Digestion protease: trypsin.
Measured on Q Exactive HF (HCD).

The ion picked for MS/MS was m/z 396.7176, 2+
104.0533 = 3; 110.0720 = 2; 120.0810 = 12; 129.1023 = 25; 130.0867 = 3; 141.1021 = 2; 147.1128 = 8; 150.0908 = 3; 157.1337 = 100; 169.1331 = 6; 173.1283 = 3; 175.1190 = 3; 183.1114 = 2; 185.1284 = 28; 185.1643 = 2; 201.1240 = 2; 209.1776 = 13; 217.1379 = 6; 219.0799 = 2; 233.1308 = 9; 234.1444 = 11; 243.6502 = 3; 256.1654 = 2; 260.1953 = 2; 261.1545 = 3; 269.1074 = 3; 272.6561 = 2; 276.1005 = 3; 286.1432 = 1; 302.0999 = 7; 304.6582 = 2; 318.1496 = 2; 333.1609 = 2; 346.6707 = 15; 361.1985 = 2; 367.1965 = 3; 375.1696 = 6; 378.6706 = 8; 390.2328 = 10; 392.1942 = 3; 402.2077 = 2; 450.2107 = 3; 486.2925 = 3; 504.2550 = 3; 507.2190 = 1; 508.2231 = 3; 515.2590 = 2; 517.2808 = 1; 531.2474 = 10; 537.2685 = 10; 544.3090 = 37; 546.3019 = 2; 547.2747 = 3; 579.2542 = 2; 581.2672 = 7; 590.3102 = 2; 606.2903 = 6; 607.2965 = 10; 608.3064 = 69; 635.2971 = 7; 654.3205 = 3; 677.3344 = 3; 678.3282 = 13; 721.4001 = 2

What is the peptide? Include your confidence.
#1 AIAM[Oxidation]GVSK, 0.99

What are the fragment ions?
157.13: a2
608.31: y6
544.31: y6-CH4SO
185.13: b2
129.10: y1-H2O
234.14: y2
390.23: y4
537.27: y5
147.11: y1
375.17: int. AM[Oxidation]GV
130.09: y1-NH3
276.10: int. AM[Oxidation]G
104.05: imm(M)
304.66: y6 2+
219.08: int. AM[Oxidation]
361.20: y7 2+
256.17: b3
272.66: y6-CH4SO 2+

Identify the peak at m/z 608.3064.
What appears at m/z 608.3064 is y6, namely the last 6 residues (AMGVSK), charge 1+.

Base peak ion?
The ion at m/z 157.1337 is a2, corresponding to the first 2 residues (AI), charge 1+, minus CO.

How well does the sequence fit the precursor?
A theoretical m/z of 396.7178 puts the error at -0.6 ppm.

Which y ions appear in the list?
y1, y2, y4, y5, y6 and y7.